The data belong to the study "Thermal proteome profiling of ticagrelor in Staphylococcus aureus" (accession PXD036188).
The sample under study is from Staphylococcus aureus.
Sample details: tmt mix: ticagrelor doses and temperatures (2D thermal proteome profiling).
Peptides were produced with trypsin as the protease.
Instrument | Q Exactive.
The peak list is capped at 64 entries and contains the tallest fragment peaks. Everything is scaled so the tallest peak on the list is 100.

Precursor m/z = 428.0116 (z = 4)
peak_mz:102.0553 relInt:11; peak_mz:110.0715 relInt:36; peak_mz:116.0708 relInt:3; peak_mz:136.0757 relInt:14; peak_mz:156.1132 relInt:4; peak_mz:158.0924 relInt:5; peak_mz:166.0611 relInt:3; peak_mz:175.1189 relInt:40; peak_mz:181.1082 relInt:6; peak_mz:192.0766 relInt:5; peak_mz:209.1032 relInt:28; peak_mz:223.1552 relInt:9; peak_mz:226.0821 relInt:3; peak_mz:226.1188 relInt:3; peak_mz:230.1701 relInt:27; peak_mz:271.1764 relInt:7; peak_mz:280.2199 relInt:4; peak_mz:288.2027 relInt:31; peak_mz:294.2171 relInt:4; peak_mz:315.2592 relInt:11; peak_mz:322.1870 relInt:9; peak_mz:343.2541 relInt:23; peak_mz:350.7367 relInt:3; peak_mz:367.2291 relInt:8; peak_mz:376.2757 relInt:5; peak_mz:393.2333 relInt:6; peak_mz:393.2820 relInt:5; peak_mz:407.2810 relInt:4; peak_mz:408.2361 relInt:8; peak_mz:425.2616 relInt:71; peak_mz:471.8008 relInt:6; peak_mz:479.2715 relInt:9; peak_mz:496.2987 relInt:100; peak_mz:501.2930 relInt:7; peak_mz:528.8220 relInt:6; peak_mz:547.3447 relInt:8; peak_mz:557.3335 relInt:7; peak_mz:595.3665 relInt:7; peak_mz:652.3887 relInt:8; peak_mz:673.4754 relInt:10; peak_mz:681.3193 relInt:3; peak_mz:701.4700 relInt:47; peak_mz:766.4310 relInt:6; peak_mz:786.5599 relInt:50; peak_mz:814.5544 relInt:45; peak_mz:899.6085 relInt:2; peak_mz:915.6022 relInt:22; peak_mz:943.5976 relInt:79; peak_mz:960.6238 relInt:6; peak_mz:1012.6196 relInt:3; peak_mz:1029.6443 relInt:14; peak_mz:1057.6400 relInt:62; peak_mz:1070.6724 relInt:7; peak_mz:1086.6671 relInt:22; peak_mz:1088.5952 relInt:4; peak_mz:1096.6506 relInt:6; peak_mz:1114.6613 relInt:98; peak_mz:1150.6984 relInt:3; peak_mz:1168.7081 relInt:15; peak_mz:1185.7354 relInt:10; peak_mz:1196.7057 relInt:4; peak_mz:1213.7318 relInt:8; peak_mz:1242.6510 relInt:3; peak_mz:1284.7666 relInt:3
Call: (tmt)-K(tmt)NIENGVAHIR
Estimated confidence: 99%
Intensity explained: 82%
Source protein: Small ribosomal subunit protein uS11 (rpsK, P66356)
Residues: 14-24
Taxon: Staphylococcus aureus
Residues whose order the peaks leave open: none
Annotation:
mz,ion
175.1189,y1
288.2027,y2
425.2616,y3
496.2987,y4
595.3665,y5
652.3887,y6
766.4310,y7
294.2171,b1^2+
701.4700,b2
814.5544,b3
943.5976,b4
1057.6400,b5
1114.6613,b6
1213.7318,b7
1284.7666,b8
158.0924,y1-17
271.1764,y2-17
408.2361,y3-17
479.2715,y4-17
1096.6506,b6-18
1196.7057,b7-17
673.4754,a2
786.5599,a3
915.6022,a4
1029.6443,a5
1086.6671,a6
1185.7354,a7
181.1082,int. AH-28
209.1032,int. AH
322.1870,int. AHI
102.0553,imm(E)
110.0715,imm(H)
230.1701,cleaved tag